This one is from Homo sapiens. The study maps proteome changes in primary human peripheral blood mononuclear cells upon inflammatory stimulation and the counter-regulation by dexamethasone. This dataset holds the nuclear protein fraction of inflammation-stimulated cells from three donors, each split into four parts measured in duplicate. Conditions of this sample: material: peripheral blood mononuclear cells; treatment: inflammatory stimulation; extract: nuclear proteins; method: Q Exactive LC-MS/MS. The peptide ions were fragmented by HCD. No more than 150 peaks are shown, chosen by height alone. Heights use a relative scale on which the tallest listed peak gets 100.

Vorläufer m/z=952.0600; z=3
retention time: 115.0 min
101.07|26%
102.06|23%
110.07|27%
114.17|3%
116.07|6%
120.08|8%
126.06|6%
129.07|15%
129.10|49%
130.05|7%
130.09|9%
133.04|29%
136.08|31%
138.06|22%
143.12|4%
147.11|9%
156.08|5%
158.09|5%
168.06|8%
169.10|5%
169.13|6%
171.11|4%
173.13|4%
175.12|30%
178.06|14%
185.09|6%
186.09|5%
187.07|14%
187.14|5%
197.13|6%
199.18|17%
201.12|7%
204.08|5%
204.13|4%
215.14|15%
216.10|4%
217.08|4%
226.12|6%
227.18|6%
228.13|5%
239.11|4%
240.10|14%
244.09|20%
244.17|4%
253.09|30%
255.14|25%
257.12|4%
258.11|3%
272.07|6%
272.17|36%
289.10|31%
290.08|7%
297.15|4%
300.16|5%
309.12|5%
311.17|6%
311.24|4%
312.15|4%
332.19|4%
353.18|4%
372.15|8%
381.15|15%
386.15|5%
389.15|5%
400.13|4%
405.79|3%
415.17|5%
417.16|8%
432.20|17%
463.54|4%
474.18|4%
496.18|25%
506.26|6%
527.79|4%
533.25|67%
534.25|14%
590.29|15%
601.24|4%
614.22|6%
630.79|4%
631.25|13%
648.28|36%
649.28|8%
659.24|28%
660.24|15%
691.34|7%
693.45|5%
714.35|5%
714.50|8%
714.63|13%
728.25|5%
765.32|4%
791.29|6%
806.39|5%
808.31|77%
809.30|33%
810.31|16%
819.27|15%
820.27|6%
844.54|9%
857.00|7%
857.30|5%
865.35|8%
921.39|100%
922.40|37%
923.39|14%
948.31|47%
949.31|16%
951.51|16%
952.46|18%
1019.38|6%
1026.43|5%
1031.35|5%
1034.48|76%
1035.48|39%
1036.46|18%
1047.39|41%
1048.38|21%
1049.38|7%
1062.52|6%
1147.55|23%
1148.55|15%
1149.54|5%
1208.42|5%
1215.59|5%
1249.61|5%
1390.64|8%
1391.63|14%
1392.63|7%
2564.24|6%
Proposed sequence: DHQDYC[Carbamidomethyl]EVC[Carbamidomethyl]QQGGEIILC[Carbamidomethyl]DTC[Carbamidomethyl]PR with an M+1 precursor
ID confidence: likely
Also possible: DHQDYC[Carbamidomethyl]EVC[Carbamidomethyl]QQ[Deamidated]GGEIILC[Carbamidomethyl]DTC[Carbamidomethyl]PR (long shot); DHQDYC[Carbamidomethyl]EVC[Carbamidomethyl]Q[Deamidated]QGGEIILC[Carbamidomethyl]DTC[Carbamidomethyl]PR (long shot)
Assignments under the best match: 101.07 (imm. Q), 102.06 (imm. E), 110.07 (imm. H), 133.04 (imm. C(cam)), 136.08 (imm. Y), 158.09 (y1-NH3+), 175.12 (y1+), 186.09 (internal QG), 187.07 (internal GE), 199.18 (internal II-CO), 216.10 (internal QD-CO), 217.08 (internal DT), 227.18 (internal II), 244.09 (internal QD), 253.09 (b2+), 255.14 (y2-NH3+), 257.12 (internal QQ), 272.07 (internal C[Carbamidomethyl]E-H2O), 272.17 (y2+), 289.10 (internal C[Carbamidomethyl]Q), 290.08 (internal C[Carbamidomethyl]E), 372.15 (internal QGGE), 381.15 (b3+), 389.15 (internal C[Carbamidomethyl]EV), 415.17 (y3-NH3+), 417.16 (internal C[Carbamidomethyl]QQ), 432.20 (y3+), 474.18 (internal C[Carbamidomethyl]QQG), 496.18 (b4+), 533.25 (y4+), 534.25 (y4+ M+1), 631.25 (y5-NH3+), 648.28 (y5+), 649.28 (y5+ M+1), 659.24 (b5+), 660.24 (b5+ M+1), 791.29 (y6-NH3+), 808.31 (y6+), 819.27 (b6+), 820.27 (b6+ M+1), 921.39 (y7+), 922.40 (y7+ M+1), 948.31 (b7+), 949.31 (b7+ M+1), 1019.38 (a8+), 1034.48 (y8+), 1035.48 (y8+ M+1), 1047.39 (b8+), 1048.38 (b8+ M+1), 1049.38 (b8+ M+2), 1147.55 (y9+), 1148.55 (y9+ M+1), 1390.64 (y12+), 1391.63 (y12+ M+1), 1392.63 (y12+ M+2)